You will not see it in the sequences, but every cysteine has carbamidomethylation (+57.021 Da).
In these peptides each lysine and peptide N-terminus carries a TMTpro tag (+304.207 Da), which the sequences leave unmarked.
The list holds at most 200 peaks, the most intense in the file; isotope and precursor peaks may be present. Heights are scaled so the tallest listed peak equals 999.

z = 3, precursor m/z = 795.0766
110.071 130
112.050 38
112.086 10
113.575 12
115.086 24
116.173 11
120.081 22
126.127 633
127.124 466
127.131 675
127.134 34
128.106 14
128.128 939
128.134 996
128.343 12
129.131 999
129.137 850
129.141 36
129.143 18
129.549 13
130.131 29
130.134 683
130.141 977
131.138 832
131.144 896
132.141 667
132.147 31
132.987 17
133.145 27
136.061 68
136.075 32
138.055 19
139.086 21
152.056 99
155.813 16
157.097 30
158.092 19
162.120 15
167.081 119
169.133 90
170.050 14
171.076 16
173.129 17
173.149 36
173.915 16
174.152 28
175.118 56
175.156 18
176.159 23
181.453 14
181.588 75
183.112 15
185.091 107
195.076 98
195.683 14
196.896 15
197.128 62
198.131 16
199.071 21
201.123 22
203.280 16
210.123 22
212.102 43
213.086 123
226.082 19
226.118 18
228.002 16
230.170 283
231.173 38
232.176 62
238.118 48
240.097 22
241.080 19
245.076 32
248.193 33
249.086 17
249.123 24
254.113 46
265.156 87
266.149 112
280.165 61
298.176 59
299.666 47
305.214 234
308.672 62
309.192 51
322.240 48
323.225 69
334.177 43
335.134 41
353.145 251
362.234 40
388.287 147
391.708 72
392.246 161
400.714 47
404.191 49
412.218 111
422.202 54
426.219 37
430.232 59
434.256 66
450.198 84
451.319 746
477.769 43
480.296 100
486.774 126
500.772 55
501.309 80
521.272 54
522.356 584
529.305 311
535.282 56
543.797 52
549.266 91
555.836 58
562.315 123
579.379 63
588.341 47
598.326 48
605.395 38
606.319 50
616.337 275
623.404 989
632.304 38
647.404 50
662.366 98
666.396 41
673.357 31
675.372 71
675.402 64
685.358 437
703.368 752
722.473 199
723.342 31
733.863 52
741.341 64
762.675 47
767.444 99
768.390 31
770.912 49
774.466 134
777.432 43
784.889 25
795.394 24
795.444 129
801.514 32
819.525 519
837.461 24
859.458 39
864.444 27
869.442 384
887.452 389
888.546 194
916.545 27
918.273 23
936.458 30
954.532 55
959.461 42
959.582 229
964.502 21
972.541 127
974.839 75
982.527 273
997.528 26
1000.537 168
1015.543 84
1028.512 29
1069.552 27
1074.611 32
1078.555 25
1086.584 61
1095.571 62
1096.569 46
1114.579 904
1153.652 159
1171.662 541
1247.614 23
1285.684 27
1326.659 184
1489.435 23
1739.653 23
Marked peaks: 110.071 (Imm-H); 126.127 (reporter ion); 127.124 (reporter ion); 127.131 (reporter ion); 127.134 (reporter ion); 128.128 (reporter ion); 128.134 (reporter ion); 129.131 (reporter ion); 129.137 (reporter ion); 129.141 (reporter ion); 129.143 (reporter ion); 130.131 (reporter ion); 130.134 (reporter ion); 130.141 (reporter ion); 131.138 (reporter ion); 131.144 (reporter ion); 132.141 (reporter ion); 132.147 (reporter ion); 133.145 (reporter ion); 157.097 (SP-CO internal); 167.081 (SP-H2O internal); 169.133 (PV-CO internal); 173.129 (SL-CO internal); 183.112 (SL-H2O internal); 185.091 (SP internal); 197.128 (PV internal); 198.131 (PV internal 13C); 201.123 (SL internal); 212.102 (NP internal); 213.086 (PD internal); 265.156 (b2^2); 280.165 (PSL-H2O internal); 298.176 (PSL internal); 299.666 (b3-H2O^2); 305.214 (whole tag); 308.672 (b3^2); 391.708 (b5-H2O^2); 392.246 (b1); 400.714 (b5^2); 412.218 (PSLN internal); 451.319 (y1); 480.296 (y7-H3PO4^2); 500.772 (b7^2); 501.309 (a2); 522.356 (y2); 529.305 (b2); 588.341 (a3); 598.326 (b3-H2O); 605.395 (y3-H2O); 606.319 (b9^2); 616.337 (b3); 623.404 (y3); 675.372 (a4); 685.358 (b4-H2O); 703.368 (b4); 722.473 (y4); 733.863 (b12-H3PO4^2); 801.514 (y5-H2O); 819.525 (y5); 859.458 (a6); 869.442 (b6-H2O); 887.452 (b6); 888.546 (y6-H3PO4); 959.582 (y7-H3PO4); 972.541 (a7); 982.527 (b7-H2O); 1000.537 (b7); 1074.611 (y8-H3PO4); 1086.584 (a8); 1114.579 (b8); 1171.662 (y9-H3PO4); 1326.659 (b10)
Proposed sequence: SHSSPSLNPDAS[+79.9663]PVTAK (0.99)
PTMs: phosphorylation on S12; Formula: C87[13C]14H166N23[15N]4O36P; Mass error: +0.1 ppm; Explained intensity: 79%; Bonds covered: 15 of 16; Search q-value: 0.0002; Observed mass: 2382.208 Da; Order not shown by the fragments: A11-S12

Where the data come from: Source species: Mus musculus. Sample conditions: material: chondrocytes; extract: phosphopeptide enriched (Fe-NTA); fraction: 08. Proteins were proteolysed with trypsin. Measured on Orbitrap Fusion Lumos.